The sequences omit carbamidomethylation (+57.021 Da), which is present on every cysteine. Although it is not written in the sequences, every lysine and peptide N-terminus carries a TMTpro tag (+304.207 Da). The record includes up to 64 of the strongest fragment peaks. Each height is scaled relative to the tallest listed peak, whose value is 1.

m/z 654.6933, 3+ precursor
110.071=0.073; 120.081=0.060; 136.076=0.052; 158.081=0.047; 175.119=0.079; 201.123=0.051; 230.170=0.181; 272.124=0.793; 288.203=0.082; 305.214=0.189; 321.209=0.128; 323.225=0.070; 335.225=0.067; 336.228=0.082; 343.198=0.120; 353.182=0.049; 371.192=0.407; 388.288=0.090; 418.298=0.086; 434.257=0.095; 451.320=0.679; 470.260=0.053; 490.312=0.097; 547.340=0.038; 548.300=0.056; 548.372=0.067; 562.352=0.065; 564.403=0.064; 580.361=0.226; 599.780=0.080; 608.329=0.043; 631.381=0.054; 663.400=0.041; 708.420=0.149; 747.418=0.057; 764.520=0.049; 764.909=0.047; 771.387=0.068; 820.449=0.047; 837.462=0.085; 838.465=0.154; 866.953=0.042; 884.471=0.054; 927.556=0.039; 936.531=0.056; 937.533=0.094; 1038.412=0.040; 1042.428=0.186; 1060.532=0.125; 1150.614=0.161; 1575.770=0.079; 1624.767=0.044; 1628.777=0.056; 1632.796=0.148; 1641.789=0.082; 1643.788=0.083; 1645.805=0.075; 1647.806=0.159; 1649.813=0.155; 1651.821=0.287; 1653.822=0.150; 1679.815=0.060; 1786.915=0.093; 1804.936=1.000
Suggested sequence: ELAEAQDDSILK + a sodium ion in place of a proton (+21.982 Da) (site open), 0.40; else anything else, 0.60
Measured neutral mass: 1961.058 Da
Marked peaks:
305.214	whole tag
434.257	b1
451.320	y1
547.340	b2
564.403	y2
608.329	y8^2
747.418	b4
764.520	y4
764.909	y11^2

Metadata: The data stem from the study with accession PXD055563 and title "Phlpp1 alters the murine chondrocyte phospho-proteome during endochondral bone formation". Taxonomy: Mus musculus. Recorded for this sample: material: chondrocytes; extract: total protein (unenriched); fraction: 04. Digested with trypsin. Spectra were acquired on Orbitrap Fusion Lumos.